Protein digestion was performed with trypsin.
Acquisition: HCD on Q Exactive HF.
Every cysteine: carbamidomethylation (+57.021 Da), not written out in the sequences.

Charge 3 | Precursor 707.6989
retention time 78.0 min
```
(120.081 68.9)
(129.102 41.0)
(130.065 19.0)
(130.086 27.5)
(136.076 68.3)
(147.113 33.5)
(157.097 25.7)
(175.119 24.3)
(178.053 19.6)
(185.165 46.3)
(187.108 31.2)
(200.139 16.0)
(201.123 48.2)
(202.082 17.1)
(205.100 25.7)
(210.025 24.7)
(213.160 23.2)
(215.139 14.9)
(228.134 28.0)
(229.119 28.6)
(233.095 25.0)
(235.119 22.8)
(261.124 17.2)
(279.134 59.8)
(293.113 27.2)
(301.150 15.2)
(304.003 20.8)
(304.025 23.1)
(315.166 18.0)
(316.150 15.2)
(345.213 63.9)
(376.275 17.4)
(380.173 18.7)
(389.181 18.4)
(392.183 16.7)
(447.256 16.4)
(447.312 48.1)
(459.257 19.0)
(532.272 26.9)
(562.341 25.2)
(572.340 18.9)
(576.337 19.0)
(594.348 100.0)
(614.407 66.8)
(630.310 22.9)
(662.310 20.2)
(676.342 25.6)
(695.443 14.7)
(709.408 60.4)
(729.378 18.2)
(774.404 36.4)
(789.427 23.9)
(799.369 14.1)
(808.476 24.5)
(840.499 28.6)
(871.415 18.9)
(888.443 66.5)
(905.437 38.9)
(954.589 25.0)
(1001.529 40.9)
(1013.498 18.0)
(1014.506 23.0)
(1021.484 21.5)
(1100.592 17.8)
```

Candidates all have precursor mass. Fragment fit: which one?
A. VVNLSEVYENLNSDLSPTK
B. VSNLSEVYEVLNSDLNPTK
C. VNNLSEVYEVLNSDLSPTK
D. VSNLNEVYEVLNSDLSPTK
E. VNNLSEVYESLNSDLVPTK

The answer is B. Match counts for b and y ions: 2 for A, 13 for B, 2 for C, 4 for D and 2 for E.

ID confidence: almost certain
Annotated peaks: 129.102 [y1-H2O]; 130.086 [y1-NH3]; 136.076 [imm. Y]; 147.113 [y1]; 187.108 [b2]; 301.150 [b3]; 315.166 [internal SNL]; 316.150 [internal SEV]; 345.213 [y3]; 392.183 [internal EVY]; 459.257 [y4]; 572.340 [y5]; 630.310 [b6]; 729.378 [b7]; 774.404 [y7]; 871.415 [y8-NH3]; 888.443 [y8]; 1001.529 [y9]; 1021.484 [b9]; 1100.592 [y10]